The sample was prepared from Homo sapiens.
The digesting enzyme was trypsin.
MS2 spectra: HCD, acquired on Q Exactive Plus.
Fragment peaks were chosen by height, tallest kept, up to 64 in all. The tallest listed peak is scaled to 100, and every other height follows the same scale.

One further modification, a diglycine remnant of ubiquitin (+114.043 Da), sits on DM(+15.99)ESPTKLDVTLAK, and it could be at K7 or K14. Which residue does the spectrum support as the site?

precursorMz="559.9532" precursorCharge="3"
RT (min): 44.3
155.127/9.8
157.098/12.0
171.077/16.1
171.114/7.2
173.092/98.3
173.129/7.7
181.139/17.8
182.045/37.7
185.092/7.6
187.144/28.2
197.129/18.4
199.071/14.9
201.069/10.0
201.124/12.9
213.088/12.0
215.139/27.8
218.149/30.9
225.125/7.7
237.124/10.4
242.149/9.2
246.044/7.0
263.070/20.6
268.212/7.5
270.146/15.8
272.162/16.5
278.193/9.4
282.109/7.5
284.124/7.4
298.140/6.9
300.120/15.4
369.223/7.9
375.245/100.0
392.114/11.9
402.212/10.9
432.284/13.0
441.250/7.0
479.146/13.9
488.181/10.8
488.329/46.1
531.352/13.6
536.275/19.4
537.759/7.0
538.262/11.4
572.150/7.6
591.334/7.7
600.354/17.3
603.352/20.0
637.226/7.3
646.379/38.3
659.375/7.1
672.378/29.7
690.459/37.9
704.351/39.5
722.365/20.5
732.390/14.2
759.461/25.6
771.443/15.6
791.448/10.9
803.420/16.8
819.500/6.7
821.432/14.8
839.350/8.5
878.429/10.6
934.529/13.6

With the modification at K7, the peptide reads DM(+15.99)ESPTK(+114.04)LDVTLAK. Evidence: y2 at 218.149, y6 at 646.379 and y7 at 759.461. Fits K7. Does not fit K14.

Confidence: firm
Fragment assignments:
199.07,b2-CH4SO
201.12,y2-NH3
218.15,y2
263.07,b2
392.11,b3
432.28,y4
479.15,b4
531.35,y5
600.35,y10^2
646.38,y6
759.46,y7